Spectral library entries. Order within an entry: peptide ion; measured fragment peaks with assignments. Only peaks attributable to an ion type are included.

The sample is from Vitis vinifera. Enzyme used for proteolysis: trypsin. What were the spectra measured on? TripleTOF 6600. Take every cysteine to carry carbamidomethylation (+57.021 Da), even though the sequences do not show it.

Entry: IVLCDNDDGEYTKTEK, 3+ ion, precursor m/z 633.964
129.102	10	y1-18
147.115	10	y1
185.165	100	a2
213.162	61	b2
377.199	31	y3
505.308	10	y4
606.350	20	y5
650.296	6	y11^2
707.810	8	y12^2
769.419	20	y6
779.310	6	y13-17^2
787.815	22	y13^2
788.328	27	y13^2+i
835.855	8	y14-17^2
844.362	69	y14^2
893.888	12	y15^2
894.404	6	y15^2+i
955.484	16	y8
1070.512	13	y9
1185.552	8	y10
1299.580	8	y11
1414.633	20	y12
Confidence: 99%

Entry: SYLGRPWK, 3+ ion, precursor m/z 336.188
129.100	6	y1-18
130.085	2	y1-17
136.073	20	Imm-Y
147.114	4	y1
223.107	68	a2
251.103	19	b2
322.184	14	y5^2
322.690	8	y5^2+i
327.211	2	int. LGR
378.728	100	y6^2
430.253	2	y3
460.263	17	y7^2
490.275	2	int. YLGR
497.258	1	int. GRPW
586.346	1	y4
626.337	2	y5-17
643.366	10	y5
756.439	1	y6
Confidence: 99%

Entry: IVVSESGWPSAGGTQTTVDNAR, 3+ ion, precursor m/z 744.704
101.072	12	Imm-Q
157.094	10	int. PS-28
159.090	44	Imm-W
167.085	13	int. PS-18
175.117	13	y1
185.092	15	int. PS
185.165	91	a2
213.161	92	b2
238.116	17	y4^2
331.138	13	int. SGW
360.198	38	y3
475.222	50	y4
574.290	58	y5
672.351	10	b7
675.344	70	y6
678.825	53	y14-18^2
687.837	71	y14^2
776.390	100	y7
830.443	10	a8
840.436	12	b8-18
858.438	23	b8
886.467	10	y8-18
887.431	17	y8-17
904.458	38	y8
1005.523	9	y9
1062.514	20	y10
1101.531	29	y11-18
1102.514	10	y11-17
1119.549	40	y11
1190.568	14	y12
1259.599	9	y13-18
1277.599	12	y13
1356.660	30	y14-18
1374.660	32	y14
Confidence: 99%

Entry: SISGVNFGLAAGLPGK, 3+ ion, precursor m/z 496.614
120.079	19	Imm-F
129.105	4	y1-18
143.085	6	int. AA
147.113	6	y1
173.131	77	a2
200.101	6	int. AAG
201.127	21	b2
204.136	17	y2
283.178	4	y3-18
301.190	100	y3
302.189	6	y3+i
319.145	4	int. NFG
358.177	8	int. SGVN
414.268	4	y4
426.243	4	b5-18
444.244	4	b5
471.296	27	y5
542.324	34	y6
558.292	9	b6
613.377	43	y7
635.858	4	y14-17^2
726.456	6	y8
744.366	10	b8-18
762.382	12	b8
783.472	15	y9
784.463	6	y9+i
857.440	6	b9-18
875.467	4	b9
Confidence: 99%

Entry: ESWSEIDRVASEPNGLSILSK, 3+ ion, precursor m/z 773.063
159.089	100	Imm-W
212.102	11	int. PN
217.081	11	b2
227.101	11	int. EP
234.147	29	y2
347.227	11	y3
385.161	11	b3-18
464.784	20	y9^2
547.345	20	y5
601.212	11	b5-18
630.779	20	b11^2
831.476	11	y8
849.981	11	y16^2
928.545	82	y9
958.009	29	y18^2
1215.646	11	y12
1260.570	2	b11
1371.593	20	b12-18
1389.613	20	b12
Confidence: 85%
Could also be: ESWSEIDRVASEPNGISILSK [10%]

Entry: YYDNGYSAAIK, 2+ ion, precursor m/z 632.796
130.084	2	y1-17
136.075	100	Imm-Y
147.113	6	y1
260.194	3	y2
279.100	2	int. YD
299.138	46	a2
327.137	6	b2
331.232	2	y3
402.268	4	y4
422.162	1	int. NGYS
442.161	3	b3
489.296	5	y5
596.192	2	b5-17
652.360	3	y6
709.392	8	y7
806.414	2	y8-17
823.428	9	y8
824.444	2	y8+i
920.453	3	y9-18
921.436	4	y9-17
938.459	27	y9
1084.475	3	y10-17
1101.448	2	b10-17
1101.520	7	y10
Confidence: 99%